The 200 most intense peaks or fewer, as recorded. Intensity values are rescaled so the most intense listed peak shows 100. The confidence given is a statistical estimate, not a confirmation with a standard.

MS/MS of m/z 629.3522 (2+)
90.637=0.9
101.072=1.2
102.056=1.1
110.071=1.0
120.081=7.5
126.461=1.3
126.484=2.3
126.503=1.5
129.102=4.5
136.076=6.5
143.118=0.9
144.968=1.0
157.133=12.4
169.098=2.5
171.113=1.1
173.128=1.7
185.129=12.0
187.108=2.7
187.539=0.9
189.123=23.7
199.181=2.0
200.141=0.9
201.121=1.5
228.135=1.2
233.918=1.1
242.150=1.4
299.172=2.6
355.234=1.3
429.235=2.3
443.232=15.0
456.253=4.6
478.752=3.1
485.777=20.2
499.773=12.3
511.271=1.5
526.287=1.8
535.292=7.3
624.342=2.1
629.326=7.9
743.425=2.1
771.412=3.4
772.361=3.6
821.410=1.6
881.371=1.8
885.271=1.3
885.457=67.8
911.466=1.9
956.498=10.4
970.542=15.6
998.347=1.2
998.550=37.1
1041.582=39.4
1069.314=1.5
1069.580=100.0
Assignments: 189.12 is y2; 171.11 is b2; 456.25 is b4; 624.34 is b6; 771.41 is b7; 885.46 is b9; 443.23 is b9²⁺; 998.55 is b10; 499.77 is b10²⁺; 1069.58 is b11; 535.29 is b11²⁺; 242.15 is y3-H2O; 355.23 is y4-H2O; 526.29 is b11-H2O²⁺; 143.12 is a2; 970.54 is a10; 1041.58 is a11; 157.13 is LA-CO internal; 169.10 is PA internal; 185.13 is LA internal; 228.14 is GGL internal; 299.17 is GGLA internal; 102.06 is immonium E; 120.08 is immonium F
Leading candidate: LGERPAFGGLAIG, probability 99%
Calculated mass: 1256.6877 Da
Bond coverage: 7 of 12
Protein's organism: Sordaria macrospora
Precursor neutral mass: 1256.690 Da
Peptide ends: one end was not made by the enzyme

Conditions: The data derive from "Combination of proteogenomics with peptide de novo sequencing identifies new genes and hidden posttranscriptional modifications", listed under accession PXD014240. Organism: Sordaria macrospora. Cleavage enzyme: trypsin.